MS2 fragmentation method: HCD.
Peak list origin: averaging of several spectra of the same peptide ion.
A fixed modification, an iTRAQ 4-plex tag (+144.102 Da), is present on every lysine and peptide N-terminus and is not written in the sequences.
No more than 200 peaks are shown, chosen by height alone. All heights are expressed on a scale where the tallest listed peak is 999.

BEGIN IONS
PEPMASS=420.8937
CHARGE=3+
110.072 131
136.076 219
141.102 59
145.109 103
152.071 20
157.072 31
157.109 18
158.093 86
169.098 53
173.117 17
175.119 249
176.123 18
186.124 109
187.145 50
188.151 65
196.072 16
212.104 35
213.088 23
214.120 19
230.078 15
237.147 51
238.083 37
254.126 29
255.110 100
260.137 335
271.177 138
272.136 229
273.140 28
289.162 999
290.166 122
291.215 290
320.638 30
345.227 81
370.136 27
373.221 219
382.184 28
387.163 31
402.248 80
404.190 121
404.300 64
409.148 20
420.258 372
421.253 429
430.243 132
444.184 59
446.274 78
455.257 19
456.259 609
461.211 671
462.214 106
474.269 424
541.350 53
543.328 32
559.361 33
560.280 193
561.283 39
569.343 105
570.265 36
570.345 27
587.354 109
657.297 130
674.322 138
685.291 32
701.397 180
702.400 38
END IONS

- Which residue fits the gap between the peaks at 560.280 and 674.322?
  The spacing comes out at 114.042. That corresponds to asparagine (N), residue mass 114.043.

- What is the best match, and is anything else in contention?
  DLTINVGDNR
P(correct): 99%

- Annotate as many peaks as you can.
  145.109: intact tag, 157.109: y1-H2O, 158.093: y1-NH3, 175.119: y1, 176.123: y1 isotope, 186.124: internal NV-CO, 214.120: internal NV, 230.078: internal DN, 260.137: b1, 272.136: y2-NH3, 273.140: y2-NH3 isotope, 289.162: y2, 290.166: y2 isotope, 345.227: a2, 373.221: b2, 387.163: y3-NH3, 404.190: y3, 444.184: y4-NH3, 446.274: a3, 456.259: b3-H2O, 461.211: y4, 462.214: y4 isotope, 474.269: b3, 559.361: a4, 560.280: y5, 561.283: y5 isotope, 569.343: b4-H2O, 570.345: b4-H2O isotope, 587.354: b4, 657.297: y6-NH3, 674.322: y6, 701.397: b5, 702.400: b5 isotope

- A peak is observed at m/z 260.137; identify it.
  m/z 260.137 is b1: the first residue (D), charge 1+.